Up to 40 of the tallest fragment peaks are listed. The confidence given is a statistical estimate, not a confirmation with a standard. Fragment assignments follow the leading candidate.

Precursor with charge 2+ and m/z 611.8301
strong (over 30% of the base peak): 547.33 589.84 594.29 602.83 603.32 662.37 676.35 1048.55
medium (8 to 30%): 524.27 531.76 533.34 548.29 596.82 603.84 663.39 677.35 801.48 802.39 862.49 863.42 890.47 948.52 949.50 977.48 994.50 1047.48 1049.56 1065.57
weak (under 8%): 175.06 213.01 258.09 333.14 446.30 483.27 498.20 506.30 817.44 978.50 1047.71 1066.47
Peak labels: [(175.06, "y1"), (258.09, "b3"), (333.14, "y3"), (446.30, "y4"), (483.27, "y8^2+"), (547.33, "y5"), (548.29, "y5 isotope"), (602.83, "parent-H2O^2+"), (662.37, "y6"), (663.39, "y6 isotope"), (676.35, "b6"), (677.35, "b6 isotope"), (801.48, "y7-NH3"), (802.39, "y7-NH3 isotope"), (862.49, "a8"), (890.47, "b8"), (948.52, "y8-NH3"), (949.50, "y8-NH3 isotope"), (977.48, "b9"), (978.50, "b9 isotope"), (1047.48, "y9-NH3"), (1048.55, "b10"), (1049.56, "b10 isotope")]
Assignment: SAVFRDTLSAR
Estimated confidence: 0.99
Calculated monoisotopic mass: 1221.6466 Da | Error: -0.8 ppm | Bond coverage: 7 of 10 | Species: Acidithiobacillus caldus | Measured neutral mass: 1221.646 Da

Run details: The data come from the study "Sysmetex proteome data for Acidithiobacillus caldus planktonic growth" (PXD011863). The analysed material came from Acidithiobacillus caldus. The sample: material: planktonic cells. Enzymatic digestion was performed using trypsin. The mass spectrometer used for acquisition was LTQ Orbitrap Elite. Fragment masses are of low resolution, good to about 0.5 m/z.